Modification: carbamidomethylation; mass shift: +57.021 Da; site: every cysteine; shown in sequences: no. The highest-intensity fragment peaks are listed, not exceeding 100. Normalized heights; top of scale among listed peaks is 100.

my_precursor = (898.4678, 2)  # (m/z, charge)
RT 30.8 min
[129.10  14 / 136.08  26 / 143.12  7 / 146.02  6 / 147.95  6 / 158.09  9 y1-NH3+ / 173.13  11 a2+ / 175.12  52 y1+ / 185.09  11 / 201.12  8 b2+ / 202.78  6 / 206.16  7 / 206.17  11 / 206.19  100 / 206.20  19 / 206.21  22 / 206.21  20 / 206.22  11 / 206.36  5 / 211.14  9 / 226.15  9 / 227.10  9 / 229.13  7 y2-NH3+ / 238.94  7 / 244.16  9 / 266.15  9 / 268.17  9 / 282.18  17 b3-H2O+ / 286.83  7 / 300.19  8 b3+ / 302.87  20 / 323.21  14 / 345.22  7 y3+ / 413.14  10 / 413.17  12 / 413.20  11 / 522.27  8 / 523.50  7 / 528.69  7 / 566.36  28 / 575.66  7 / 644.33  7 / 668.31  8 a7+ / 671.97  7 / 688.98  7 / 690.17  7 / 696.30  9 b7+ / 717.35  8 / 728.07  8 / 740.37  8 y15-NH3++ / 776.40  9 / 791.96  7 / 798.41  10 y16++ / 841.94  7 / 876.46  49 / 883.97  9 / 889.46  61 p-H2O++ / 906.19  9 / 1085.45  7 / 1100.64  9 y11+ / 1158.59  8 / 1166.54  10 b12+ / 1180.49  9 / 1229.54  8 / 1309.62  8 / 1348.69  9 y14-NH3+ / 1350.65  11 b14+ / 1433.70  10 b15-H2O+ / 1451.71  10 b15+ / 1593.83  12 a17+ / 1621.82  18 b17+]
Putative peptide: ISVMGGEQAATVLATVAR, carrying a sodium ion in place of a proton (+21.982 Da) at an undetermined site
Conf.: 0.40

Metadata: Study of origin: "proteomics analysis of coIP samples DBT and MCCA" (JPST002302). The sample was sourced from Mus musculus. The sample: genotype: wild type; treatment: anti-MCCA antibody pull-down. Proteins were cut into peptides with trypsin. Spectra from Q Exactive, fragmentation method HCD.